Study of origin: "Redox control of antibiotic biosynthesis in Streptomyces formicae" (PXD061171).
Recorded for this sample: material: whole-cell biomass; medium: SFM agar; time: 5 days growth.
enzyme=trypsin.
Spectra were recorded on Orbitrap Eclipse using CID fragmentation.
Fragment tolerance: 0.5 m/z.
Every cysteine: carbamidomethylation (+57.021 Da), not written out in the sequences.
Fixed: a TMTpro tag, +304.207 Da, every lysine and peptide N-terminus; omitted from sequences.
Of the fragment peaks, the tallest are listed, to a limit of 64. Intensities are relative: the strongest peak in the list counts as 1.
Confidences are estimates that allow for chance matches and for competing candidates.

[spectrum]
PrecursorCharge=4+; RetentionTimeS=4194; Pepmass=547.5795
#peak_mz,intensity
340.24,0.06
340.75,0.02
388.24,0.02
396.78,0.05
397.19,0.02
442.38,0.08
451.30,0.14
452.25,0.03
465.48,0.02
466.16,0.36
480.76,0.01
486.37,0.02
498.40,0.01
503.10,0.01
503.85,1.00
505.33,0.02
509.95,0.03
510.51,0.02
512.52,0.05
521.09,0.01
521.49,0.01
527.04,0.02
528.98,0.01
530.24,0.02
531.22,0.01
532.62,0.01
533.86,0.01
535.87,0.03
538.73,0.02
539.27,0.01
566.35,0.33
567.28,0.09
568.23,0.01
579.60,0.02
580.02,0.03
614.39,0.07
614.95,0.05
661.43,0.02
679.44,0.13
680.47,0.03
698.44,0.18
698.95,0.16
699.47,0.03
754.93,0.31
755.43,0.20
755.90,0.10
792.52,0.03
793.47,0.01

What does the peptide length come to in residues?
It contains 12 residues.

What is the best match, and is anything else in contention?
#1 KFGDGNPALLDK	confident

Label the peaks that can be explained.
340.24 [y3^2]; 396.78 [y4^2]; 451.30 [y1]; 452.25 [y1 M+1]; 566.35 [y2]; 567.28 [y2 M+1]; 614.39 [b6^2]; 679.44 [y3]; 680.47 [y3 M+1]; 698.44 [b8^2]; 754.93 [b9^2]; 792.52 [y4]; 793.47 [y4 M+1]

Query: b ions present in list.
b6, b8 and b9.